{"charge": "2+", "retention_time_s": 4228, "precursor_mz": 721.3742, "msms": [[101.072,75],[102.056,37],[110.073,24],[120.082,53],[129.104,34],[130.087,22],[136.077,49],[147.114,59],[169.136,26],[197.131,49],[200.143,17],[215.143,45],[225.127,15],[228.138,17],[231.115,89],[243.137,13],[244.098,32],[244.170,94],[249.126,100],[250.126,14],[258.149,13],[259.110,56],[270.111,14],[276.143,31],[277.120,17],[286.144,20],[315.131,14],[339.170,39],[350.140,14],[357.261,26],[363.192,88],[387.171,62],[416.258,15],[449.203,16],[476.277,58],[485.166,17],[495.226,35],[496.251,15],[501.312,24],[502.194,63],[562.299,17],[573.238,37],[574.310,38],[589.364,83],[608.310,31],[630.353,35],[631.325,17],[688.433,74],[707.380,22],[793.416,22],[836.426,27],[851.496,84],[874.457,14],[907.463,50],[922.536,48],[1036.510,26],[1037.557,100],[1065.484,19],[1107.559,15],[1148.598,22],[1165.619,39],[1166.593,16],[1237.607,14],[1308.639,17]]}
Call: EFQDAYVLLSEK (secure)
Mods: none
Elemental formula: C66H100N14O22
Mass error: +14.0 ppm
Cleavages seen: 10 of 11
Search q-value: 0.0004
Neutral mass: 1440.734 Da
Termini: one end was not made by the enzyme
Residues the ladder does not order: E1-F2
What each peak is: {"y1": 147.114, "y3": 363.192, "y4": 476.277, "y5": 589.364, "y6": 688.433, "y7": 851.496, "y8": 922.536, "y9": 1037.557, "y10": 1165.619, "b2": 277.120, "b10": 1166.593, "y1-H2O": 129.104, "y1-NH3": 130.087, "y2-H2O": 258.149, "y10-NH3": 1148.598, "y10-H2O(2+)": 574.310, "b2-H2O": 259.110, "b3-H2O": 387.171, "b4-H2O": 502.194, "b5-H2O": 573.238, "a1": 102.056, "a2": 249.126, "internal-QD": 244.098, "internal-QDA": 315.131, "internal-DAY": 350.140, "imm. Q": 101.072, "imm. F": 120.082, "imm. Y": 136.077}

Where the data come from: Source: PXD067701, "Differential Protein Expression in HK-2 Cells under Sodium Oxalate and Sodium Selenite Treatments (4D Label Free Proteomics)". The sample originates from Homo sapiens. Sample details: strain: HK-2; material: cells. The protease here was trypsin. Fragment spectra were generated by HCD and measured on Q Exactive.